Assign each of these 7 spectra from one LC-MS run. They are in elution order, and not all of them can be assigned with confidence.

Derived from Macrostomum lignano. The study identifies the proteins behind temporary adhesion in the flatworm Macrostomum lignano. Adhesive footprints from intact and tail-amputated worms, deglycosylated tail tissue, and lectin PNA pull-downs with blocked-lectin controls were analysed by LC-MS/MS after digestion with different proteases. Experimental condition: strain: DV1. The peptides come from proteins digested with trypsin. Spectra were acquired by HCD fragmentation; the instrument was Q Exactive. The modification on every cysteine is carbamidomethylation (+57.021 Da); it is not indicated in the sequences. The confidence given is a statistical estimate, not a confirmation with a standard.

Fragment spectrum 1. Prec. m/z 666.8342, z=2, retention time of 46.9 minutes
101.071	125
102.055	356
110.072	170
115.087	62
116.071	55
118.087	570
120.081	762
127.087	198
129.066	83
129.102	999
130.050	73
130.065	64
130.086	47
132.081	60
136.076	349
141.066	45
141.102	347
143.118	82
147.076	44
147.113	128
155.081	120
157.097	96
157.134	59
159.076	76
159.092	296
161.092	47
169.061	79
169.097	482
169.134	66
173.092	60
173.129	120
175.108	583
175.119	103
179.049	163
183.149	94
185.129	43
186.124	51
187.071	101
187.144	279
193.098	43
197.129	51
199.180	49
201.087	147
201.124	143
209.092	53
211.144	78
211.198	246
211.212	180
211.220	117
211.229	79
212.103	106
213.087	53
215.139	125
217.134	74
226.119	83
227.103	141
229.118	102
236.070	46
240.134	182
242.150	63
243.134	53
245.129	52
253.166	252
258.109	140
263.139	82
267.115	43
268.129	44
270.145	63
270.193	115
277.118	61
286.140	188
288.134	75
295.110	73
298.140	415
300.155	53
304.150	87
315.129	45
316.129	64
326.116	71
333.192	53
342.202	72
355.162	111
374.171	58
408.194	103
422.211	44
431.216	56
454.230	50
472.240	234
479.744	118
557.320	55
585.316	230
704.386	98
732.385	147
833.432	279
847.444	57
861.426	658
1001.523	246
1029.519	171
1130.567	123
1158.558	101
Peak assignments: 102.055 is immonium E, 118.087 is y1+, 120.081 is immonium F, 157.097 is y2-H2O+, 159.092 is immonium W, 175.108 is y2+, 253.166 is b2-NH3+, 258.109 is int AEG, 270.193 is b2+, 286.140 is y3-H2O+, 298.140 is int EPA, 304.150 is y3+, 355.162 is int PAEG, 374.171 is int FEP, 422.211 is b6-H2O++, 431.216 is b6++, 454.230 is y5-H2O+, 472.240 is y5+, 479.744 is b7++, 557.320 is a4+, 585.316 is b4+, 704.386 is a5+, 732.385 is b5+, 833.432 is a6+, 861.426 is b6+, 1001.523 is a8+, 1029.519 is b8+, 1130.567 is a9+, 1158.558 is b9+
Top hit: LRWEFEPAEGV (confidence 0.99)
Explained intensity: 45%; Cleavages seen: 8 of 10; Observed mass: 1331.654 Da

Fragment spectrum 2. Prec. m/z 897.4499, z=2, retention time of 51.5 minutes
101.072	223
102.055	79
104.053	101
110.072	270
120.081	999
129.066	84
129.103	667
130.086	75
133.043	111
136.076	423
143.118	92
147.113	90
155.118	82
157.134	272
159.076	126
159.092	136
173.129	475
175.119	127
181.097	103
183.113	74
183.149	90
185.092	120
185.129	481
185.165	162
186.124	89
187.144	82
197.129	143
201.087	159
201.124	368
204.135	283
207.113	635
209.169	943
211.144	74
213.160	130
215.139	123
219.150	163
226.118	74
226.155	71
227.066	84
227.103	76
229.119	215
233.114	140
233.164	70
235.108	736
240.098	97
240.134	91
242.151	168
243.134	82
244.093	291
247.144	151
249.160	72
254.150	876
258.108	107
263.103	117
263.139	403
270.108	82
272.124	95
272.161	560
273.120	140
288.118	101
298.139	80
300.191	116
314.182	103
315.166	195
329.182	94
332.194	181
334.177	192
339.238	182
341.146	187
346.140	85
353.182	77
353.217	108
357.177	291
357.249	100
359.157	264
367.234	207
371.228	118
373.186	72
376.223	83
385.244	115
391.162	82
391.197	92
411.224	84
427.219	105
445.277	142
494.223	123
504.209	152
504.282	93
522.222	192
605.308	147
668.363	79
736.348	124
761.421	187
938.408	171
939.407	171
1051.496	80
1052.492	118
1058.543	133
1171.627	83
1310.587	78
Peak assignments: 101.072 is immonium Q, 102.055 is immonium E, 104.053 is immonium M, 129.103 is y1-H2O+, 130.086 is y1-NH3+, 133.043 is immonium C(cam), 147.113 is y1+, 157.134 is a2+, 185.129 is b2+, 186.124 is y2-H2O+, 204.135 is y2+, 254.150 is b3-H2O+, 272.161 is b3+, 300.191 is int SIV, 314.182 is y3-H2O+, 315.166 is y3-NH3+, 332.194 is y3+, 357.249 is a4+, 367.234 is b4-H2O+, 371.228 is int ASIV, 385.244 is b4+, 445.277 is y4+, 605.308 is y5+, 736.348 is y6+, 938.408 is y8+, 939.407 is y8+ iso1, 1051.496 is y9+, 1052.492 is y9+ iso1
Top hit: LASIVEQ(+0.98)ISDMCLQGK with an M+1 precursor (confidence 0.50) or LASIVEQISDMCLQGK with an M+2 precursor (confidence 0.40)
Deamidation and a 13C precursor both add about 1 Da.
Observed mass: 1792.885 Da (M+1 peak)

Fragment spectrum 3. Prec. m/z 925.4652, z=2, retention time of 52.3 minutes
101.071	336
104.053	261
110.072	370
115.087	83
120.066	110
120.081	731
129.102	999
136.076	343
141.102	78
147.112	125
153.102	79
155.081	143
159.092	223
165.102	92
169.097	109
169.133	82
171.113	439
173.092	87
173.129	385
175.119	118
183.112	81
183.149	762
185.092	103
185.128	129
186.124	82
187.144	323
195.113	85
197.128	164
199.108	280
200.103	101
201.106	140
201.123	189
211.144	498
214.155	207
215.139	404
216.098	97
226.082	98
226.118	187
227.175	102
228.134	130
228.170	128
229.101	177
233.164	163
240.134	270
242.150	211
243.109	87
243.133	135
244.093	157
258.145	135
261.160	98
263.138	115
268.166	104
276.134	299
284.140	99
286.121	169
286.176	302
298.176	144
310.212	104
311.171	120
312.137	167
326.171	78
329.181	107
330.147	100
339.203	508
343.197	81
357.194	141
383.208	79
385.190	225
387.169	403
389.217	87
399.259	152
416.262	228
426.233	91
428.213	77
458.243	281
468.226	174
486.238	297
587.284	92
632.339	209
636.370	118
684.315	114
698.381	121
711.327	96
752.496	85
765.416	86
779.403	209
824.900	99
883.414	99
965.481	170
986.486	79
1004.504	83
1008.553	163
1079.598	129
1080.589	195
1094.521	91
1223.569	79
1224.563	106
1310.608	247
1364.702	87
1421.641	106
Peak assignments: 101.071 is immonium Q, 104.053 is immonium M, 120.066 is y1+, 120.081 is immonium F, 171.113 is a2+, 199.108 is b2+, 215.139 is y2-H2O+, 240.134 is int GVT-H2O, 258.145 is int GVT, 286.121 is int PMG, 311.171 is int AEK-H2O, 312.137 is b3-H2O+, 329.181 is int AEK, 330.147 is b3+, 343.197 is y3-H2O+, 385.190 is int PMGV, 387.169 is b4+, 389.217 is int FQL, 428.213 is int AENL, 458.243 is a5+, 468.226 is b5-H2O+, 486.238 is b5+, 587.284 is b6+, 632.339 is y11++, 636.370 is y5+, 765.416 is y6+, 1364.702 is y12+
Top hit: TPMGVTAENLAEKFQLT (confidence 0.90)
Explained intensity: 32%; Cleavages seen: 8 of 16; Observed mass: 1848.916 Da

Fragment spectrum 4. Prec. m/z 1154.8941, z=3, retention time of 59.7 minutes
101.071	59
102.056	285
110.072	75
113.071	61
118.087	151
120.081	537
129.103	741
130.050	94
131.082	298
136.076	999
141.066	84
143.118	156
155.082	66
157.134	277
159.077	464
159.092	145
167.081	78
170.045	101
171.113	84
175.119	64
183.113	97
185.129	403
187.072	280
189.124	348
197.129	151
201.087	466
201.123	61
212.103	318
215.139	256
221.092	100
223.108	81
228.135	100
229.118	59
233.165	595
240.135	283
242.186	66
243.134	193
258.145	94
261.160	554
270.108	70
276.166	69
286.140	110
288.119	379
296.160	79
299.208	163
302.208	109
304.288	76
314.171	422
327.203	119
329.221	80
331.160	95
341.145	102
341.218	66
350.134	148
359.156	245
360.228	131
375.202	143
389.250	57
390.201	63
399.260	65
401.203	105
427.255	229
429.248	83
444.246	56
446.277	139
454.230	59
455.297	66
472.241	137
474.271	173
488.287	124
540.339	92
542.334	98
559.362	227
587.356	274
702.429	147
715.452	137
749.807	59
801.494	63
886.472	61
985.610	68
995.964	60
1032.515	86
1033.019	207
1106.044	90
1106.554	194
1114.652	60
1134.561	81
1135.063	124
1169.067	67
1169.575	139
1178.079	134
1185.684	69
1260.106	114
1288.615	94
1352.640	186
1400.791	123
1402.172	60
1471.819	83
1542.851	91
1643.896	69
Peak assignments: 102.056 is immonium E, 118.087 is y1+, 120.081 is immonium F, 136.076 is immonium Y, 171.113 is y2-H2O+, 189.124 is y2+, 228.135 is int GGL, 233.165 is a2+, 240.135 is int VAS-H2O, 258.145 is int VAS, 261.160 is b2+, 270.108 is int SAE-H2O, 286.140 is int GEV, 288.119 is int SAE, 296.160 is int AEI-H2O, 299.208 is int GLK, 302.208 is y3+, 314.171 is int AEI, 327.203 is int VGGL, 350.134 is int YGE, 359.156 is int ASAE, 360.228 is b3+, 401.203 is int SAEI, 446.277 is a5+, 474.271 is b5+, 559.362 is a6+, 587.356 is b6+, 715.452 is b7+, 886.472 is b16++, 1032.515 is b18++, 1033.019 is b18++ iso1, 1106.044 is b19++, 1106.554 is b19++ iso1, 1134.561 is b20++, 1135.063 is b20++ iso1, 1169.067 is b21-H2O++, 1169.575 is b21-NH3++, 1178.079 is b21++, 1352.640 is b24++, 1402.172 is b25++
Top hit: LFVGGLKPETTEDDLREYFGSYGEVASAEIAV (confidence 0.90)
Explained intensity: 51%; Cleavages seen: 15 of 31; Observed mass: 3461.660 Da

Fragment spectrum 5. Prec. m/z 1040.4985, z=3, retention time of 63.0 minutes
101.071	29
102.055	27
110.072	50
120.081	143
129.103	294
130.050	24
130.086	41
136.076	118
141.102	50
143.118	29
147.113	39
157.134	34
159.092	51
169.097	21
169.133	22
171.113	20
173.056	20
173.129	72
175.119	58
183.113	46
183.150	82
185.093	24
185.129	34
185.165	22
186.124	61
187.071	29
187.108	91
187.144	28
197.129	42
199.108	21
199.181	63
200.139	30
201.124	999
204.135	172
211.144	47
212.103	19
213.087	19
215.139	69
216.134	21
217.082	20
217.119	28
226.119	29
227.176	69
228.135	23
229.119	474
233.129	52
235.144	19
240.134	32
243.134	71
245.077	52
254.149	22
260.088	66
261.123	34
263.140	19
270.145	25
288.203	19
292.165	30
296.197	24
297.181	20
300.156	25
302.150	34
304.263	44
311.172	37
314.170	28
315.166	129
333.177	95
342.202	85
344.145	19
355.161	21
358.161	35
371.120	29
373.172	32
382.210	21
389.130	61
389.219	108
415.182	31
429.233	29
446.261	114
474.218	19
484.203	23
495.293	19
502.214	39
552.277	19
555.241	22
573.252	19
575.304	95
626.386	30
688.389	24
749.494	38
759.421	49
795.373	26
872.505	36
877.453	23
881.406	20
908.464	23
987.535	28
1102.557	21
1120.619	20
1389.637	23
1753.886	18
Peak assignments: 102.055 is immonium E, 129.103 is y1-H2O+, 130.086 is y1-NH3+, 136.076 is immonium Y, 147.113 is y1+, 157.134 is int LA-CO, 173.056 is int GD, 185.129 is int LA, 186.124 is y2-H2O+, 187.071 is int EG, 187.108 is y2-NH3+, 199.181 is int LI-CO, 201.124 is a2+, 204.135 is y2+, 215.139 is int EL-CO, 217.082 is int DE-CO, 227.176 is int LI, 229.119 is b2+, 233.129 is int YP-CO, 235.144 is int YV-CO, 243.134 is int EL, 245.077 is int DE, 260.088 is int SGD, 261.123 is int YP, 263.140 is int YV, 292.165 is int YK, 300.156 is int DIA, 314.170 is int ELA, 315.166 is y3-H2O+, 333.177 is y3+, 342.202 is b3+, 344.145 is int DDI, 358.161 is int DEL, 373.172 is int ISGD, 389.130 is int SGDE, 389.219 is int PYK, 415.182 is int GDEL, 429.233 is b4+, 446.261 is y4+, 575.304 is y5+, 688.389 is y6+, 759.421 is y7+, 872.505 is y8+, 987.535 is y9+, 1102.557 is y10+
Top hit: DLISGDELASDSYPYKYVDDIAIEIEGK with an M+1 precursor (confidence 0.90)
Explained intensity: 70%; Cleavages seen: 13 of 27; Observed mass: 3118.474 Da (M+1 peak)

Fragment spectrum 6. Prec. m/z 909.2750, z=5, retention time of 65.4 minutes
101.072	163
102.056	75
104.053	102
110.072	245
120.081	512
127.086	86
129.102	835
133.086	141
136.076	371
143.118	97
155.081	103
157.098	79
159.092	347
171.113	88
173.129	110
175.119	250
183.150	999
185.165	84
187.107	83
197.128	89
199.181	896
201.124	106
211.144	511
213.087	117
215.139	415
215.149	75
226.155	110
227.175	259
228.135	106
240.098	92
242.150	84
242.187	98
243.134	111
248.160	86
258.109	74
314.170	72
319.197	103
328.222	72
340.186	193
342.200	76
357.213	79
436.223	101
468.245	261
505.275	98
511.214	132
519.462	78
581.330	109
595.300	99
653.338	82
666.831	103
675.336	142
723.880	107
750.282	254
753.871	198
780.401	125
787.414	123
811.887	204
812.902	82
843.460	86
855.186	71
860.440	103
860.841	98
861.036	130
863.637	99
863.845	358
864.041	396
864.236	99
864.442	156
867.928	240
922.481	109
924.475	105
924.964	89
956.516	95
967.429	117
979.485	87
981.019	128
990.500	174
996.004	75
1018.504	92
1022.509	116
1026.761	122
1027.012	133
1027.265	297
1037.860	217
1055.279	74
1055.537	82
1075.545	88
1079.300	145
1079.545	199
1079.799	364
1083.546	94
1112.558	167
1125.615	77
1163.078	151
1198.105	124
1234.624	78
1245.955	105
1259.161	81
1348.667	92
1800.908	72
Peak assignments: 101.072 is immonium Q, 102.056 is immonium E, 104.053 is immonium M, 110.072 is immonium H, 120.081 is immonium F, 175.119 is y1+, 199.181 is a2+, 227.175 is b2+, 242.150 is int GAI, 340.186 is int PLE, 342.200 is int DLI, 468.245 is int PLEQ, 581.330 is int PLEQL, 595.300 is y4+, 753.871 is y13++, 863.637 is y38^5, 863.845 is y38^5 iso1, 864.041 is y38^5 iso2, 864.236 is y38^5 iso3, 867.928 is y15++, 924.475 is y16++, 967.429 is y7+, 981.019 is y17++, 1198.105 is y21++, 1348.667 is y11+
Top hit: LIPLEQLNQMLHGAIQMSKATFDLIIDSAGPKVNEEFLCR with an M+2 precursor (confidence 0.85)
Explained intensity: 32%; Cleavages seen: 10 of 39; Observed mass: 4541.339 Da (M+2 peak)

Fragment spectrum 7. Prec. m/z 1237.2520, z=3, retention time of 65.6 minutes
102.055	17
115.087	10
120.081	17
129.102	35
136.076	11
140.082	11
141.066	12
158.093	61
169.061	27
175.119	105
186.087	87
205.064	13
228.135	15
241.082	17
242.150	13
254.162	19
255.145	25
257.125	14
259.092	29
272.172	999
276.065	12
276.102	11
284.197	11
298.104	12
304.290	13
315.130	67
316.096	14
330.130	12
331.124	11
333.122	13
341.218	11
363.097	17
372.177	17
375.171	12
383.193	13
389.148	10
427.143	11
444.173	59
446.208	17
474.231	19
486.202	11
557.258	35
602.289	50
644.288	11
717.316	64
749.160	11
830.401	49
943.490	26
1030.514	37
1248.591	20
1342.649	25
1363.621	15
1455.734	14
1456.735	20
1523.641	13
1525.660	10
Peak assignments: 102.055 is immonium E, 158.093 is a2+, 169.061 is b2-NH3+, 175.119 is y1+, 186.087 is b2+, 205.064 is int M(+15.99)G, 228.135 is int GLG, 241.082 is int EE-H2O, 254.162 is y2-H2O+, 255.145 is y2-NH3+, 259.092 is int EE, 272.172 is y2+, 276.065 is int CD, 284.197 is int LGL, 298.104 is b3-NH3+, 315.130 is b3+, 330.130 is int AEE, 331.124 is int SQD, 341.218 is int GLGL, 363.097 is int CDS, 372.177 is int EEL, 375.171 is int M(+15.99)GLG, 389.148 is int LCD, 427.143 is b4-NH3+, 444.173 is b4+, 474.231 is y4+, 557.258 is b5+, 602.289 is y5+, 644.288 is b6+, 717.316 is y6+, 830.401 is y7+, 943.490 is y8+, 1030.514 is y9+, 1248.591 is y11+, 1342.649 is b12+, 1363.621 is y12+, 1455.734 is b13+, 1456.735 is b13+ iso1, 1523.641 is y13+
Top hit: NAEELSQDLDKVIQ(+0.98)M(+15.99)GLGLLCDSMSLLDQSDPR with an M+2 precursor (confidence 0.70) or NAEELSQDLDKVIQM(+15.99)GLGLLCDSMSLLDQSDPR with an M+3 precursor (confidence 0.20)
Deamidation and a 13C precursor both add about 1 Da.
Observed mass: 3708.734 Da (M+2 peak)